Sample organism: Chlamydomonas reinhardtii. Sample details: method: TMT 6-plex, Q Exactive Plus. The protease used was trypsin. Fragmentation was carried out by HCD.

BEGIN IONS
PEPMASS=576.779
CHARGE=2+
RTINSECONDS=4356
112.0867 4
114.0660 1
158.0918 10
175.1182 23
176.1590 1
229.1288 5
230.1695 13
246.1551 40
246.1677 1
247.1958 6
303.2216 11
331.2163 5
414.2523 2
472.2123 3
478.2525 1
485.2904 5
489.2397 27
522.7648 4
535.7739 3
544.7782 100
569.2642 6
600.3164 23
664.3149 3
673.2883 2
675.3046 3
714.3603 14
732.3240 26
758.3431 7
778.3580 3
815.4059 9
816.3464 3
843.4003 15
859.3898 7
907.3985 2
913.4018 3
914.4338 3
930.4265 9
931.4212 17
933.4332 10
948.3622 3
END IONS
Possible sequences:
* [TMT6plex]-TM[Oxidation]ADNEAR, very strong, 99%
Mods: a TMT 6/10/11-plex tag on the N-terminus and oxidation on M2
Monoisotopic mass: 1151.5444 Da
Bonds covered: 6 of 7
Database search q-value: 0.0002
From protein: Uncharacterized protein (CHLRE_02g145850v5, A8J0X0)
Precursor neutral mass: 1151.543 Da
Marked peaks:
m/z 175.1182: y1
m/z 246.1551: y2
m/z 489.2397: y4
m/z 675.3046: y6
m/z 331.2163: b1
m/z 478.2525: b2
m/z 664.3149: b4
m/z 778.3580: b5
m/z 907.3985: b6
m/z 158.0918: y1-NH3
m/z 229.1288: y2-NH3
m/z 472.2123: y4-NH3
m/z 758.3431: y7-CH4SO
m/z 414.2523: b2-CH4SO
m/z 485.2904: b3-CH4SO
m/z 600.3164: b4-CH4SO
m/z 714.3603: b5-CH4SO
m/z 843.4003: b6-CH4SO
m/z 914.4338: b7-CH4SO
m/z 303.2216: a1
m/z 544.7782: parent-CH4SO++
m/z 112.0867: R-NH3 immonium
m/z 230.1695: whole tag